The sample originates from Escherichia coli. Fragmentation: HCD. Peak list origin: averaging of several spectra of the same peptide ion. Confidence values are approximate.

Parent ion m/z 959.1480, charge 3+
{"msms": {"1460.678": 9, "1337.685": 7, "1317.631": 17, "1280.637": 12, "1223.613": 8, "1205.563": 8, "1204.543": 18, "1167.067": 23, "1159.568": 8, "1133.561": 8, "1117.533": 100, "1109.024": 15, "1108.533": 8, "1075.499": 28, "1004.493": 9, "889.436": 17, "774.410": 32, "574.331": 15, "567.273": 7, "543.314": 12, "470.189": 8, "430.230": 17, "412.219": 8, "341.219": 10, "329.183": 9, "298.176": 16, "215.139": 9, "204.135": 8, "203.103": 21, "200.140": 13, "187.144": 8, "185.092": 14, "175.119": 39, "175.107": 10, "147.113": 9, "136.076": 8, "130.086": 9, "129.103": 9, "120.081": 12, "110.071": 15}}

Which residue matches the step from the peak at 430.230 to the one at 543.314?
Spacing 113.084 -> leucine or isoleucine (L/I), residue mass 113.084.

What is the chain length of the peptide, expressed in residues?
26 residues.

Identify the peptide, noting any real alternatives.
TTINLVPENEVLNVLEGEDAETNALR with a sodium ion in place of a proton (+21.982 Da) (unlocalised)
Conf.: 99%

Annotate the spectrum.
175.119 -> y(1); 574.331 -> y(5); 774.410 -> y(7); 889.436 -> y(8); 1075.499 -> y(10); 1204.543 -> y(11); 1317.631 -> y(12); 1117.533 -> y(20)²⁺; 1167.067 -> y(21)²⁺; 1223.613 -> y(22)²⁺; 1280.637 -> y(23)²⁺; 203.103 -> b(2); 430.230 -> b(4); 543.314 -> b(5); 1108.533 -> y(20)-H2O²⁺; 1109.024 -> y(20)-NH3²⁺; 185.092 -> b(2)-H2O; 298.176 -> b(3)-H2O; 412.219 -> b(4)-H2O; 175.107 -> a(2); 187.144 -> internal TI-CO; 215.139 -> internal TI; 329.183 -> internal TIN; 341.219 -> internal INL; 1205.563 -> y(11) M+1

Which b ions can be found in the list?
b2, b4 and b5.

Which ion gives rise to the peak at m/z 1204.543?
m/z 1204.543 is y(11): the last 11 residues (EGEDAETNALR), charge 1+.

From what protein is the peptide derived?
DNA topoisomerase 1 (topA, P06612), residues 632 to 657.

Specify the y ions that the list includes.
y1, y5, y7, y8, y10, y11, y12, y20, y21, y22 and y23.